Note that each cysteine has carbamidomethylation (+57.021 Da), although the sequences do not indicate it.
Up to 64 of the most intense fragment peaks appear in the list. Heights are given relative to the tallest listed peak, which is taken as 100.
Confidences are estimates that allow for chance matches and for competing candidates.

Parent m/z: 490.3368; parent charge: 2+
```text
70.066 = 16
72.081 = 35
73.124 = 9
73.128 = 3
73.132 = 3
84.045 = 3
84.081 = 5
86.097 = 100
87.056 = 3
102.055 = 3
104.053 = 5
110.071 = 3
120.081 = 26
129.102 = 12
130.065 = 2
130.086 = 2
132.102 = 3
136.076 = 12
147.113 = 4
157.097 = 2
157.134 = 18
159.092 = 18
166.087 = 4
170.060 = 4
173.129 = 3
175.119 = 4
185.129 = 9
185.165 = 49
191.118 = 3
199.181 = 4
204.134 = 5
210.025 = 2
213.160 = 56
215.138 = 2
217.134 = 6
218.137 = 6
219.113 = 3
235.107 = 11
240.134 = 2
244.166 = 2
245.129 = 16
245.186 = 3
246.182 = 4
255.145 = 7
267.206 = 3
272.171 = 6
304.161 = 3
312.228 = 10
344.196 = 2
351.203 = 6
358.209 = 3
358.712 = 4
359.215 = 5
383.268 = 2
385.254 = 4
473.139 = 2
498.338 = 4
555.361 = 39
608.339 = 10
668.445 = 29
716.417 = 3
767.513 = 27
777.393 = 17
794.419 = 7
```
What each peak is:
175.119  y1
272.171  y2
385.254  y3
498.338  y4
555.361  y5
668.445  y6
767.513  y7
213.160  b2
312.228  b3
255.145  y2-17
185.165  a2
70.066  imm P
72.081  imm V
86.097  imm L/I
Peptide call: VLVLGLLPR
Confidence: 99%
Calculated mass: 978.6590 Da
Mass error: +0.1 ppm
Species: Nematostella vectensis
Precursor neutral mass: 978.659 Da
Order not fixed by the main ion series: V1-L2

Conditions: In terms of species, the sample is from Nematostella vectensis. The protease here was trypsin. MS/MS acquired on Q Exactive. Where isotope peaks gave a fragment's charge, it was converted to its singly charged m/z.